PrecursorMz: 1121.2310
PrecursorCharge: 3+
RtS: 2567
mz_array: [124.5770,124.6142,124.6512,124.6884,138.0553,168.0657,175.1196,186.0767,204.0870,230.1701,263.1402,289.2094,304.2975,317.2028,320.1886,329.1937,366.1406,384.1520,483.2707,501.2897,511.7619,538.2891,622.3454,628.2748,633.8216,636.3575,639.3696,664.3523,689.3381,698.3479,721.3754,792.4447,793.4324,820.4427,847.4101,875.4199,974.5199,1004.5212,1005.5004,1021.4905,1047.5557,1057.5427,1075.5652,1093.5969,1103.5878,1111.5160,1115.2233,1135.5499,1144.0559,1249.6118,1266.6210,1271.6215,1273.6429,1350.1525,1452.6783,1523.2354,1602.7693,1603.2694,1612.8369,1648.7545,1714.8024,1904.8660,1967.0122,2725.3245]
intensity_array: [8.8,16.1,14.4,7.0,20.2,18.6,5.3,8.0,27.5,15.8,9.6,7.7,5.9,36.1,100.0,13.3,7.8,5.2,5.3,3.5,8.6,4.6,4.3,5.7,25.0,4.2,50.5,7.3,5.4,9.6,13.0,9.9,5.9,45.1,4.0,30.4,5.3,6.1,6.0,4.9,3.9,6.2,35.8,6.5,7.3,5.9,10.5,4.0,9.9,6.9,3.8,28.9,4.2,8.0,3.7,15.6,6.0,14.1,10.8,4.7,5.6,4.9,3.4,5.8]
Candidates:
1. (+229.16)-SPSYGVPSAPPTLEGPAEEPFPGGGDGPRPGR - 0.90
Calculated mass: 3360.6578 Da; Share of listed intensity explained: 69%; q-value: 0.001
Assignments: {"320.1886": "y6(2+)", "639.3696": "y6", "820.4427": "b6", "317.2028": "b1", "1075.5652": "b9", "875.4199": "y18(2+)", "1271.6215": "y26(2+)", "633.8216": "y13(2+)", "230.1701": "whole tag", "1523.2354": "y31(2+)", "329.1937": "y3", "721.3754": "b5", "1612.8369": "b14", "1115.2233": "prec-H2O(3+)", "792.4447": "a6", "1144.0559": "y23(2+)", "698.3479": "y14(2+)", "511.7619": "y11(2+)", "289.2094": "a1", "664.3523": "b4", "1249.6118": "y13-NH3", "1057.5427": "b9-H2O", "1004.5212": "b8", "1005.5004": "y11-NH3", "689.3381": "y14-H2O(2+)", "175.1196": "y1", "483.2707": "b3-H2O", "384.1520": "internal-PGGGD", "538.2891": "internal-PPTLE", "622.3454": "y6-NH3", "636.3575": "a4", "1135.5499": "y23-NH3(2+)", "1266.6210": "y13", "501.2897": "b3", "1967.0122": "b18"}

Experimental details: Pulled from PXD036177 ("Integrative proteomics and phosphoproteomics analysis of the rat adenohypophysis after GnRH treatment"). Species of origin: Rattus norvegicus. The digestion used trypsin. Note that the data were acquired on Q Exactive HF with HCD fragmentation.